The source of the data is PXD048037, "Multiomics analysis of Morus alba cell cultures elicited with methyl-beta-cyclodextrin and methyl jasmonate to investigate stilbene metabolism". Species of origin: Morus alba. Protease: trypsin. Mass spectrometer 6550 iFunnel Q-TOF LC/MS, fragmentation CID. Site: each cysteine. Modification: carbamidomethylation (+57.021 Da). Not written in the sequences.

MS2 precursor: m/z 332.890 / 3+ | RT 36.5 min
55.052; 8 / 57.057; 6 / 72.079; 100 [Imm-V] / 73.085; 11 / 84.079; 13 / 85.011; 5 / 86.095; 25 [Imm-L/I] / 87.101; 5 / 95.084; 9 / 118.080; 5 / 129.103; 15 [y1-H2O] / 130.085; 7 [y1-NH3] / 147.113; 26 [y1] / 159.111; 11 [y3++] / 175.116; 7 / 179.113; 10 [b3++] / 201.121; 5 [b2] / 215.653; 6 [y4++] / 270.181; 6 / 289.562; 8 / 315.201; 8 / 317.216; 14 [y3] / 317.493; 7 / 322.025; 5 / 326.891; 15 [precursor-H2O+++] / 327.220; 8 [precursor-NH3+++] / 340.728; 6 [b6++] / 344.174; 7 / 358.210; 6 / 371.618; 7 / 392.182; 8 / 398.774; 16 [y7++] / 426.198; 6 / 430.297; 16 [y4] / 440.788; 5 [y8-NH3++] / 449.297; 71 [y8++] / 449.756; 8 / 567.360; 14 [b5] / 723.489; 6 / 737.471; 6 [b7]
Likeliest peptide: VTRPILGIK
Confidence in the match: 99%
Modifications: none; Theoretical neutral mass: 995.6492 Da; Matched intensity: 71%; From protein: Protease Do-like 1 (L484_020508, W9SPU6); Residues the ladder does not order: P4-I5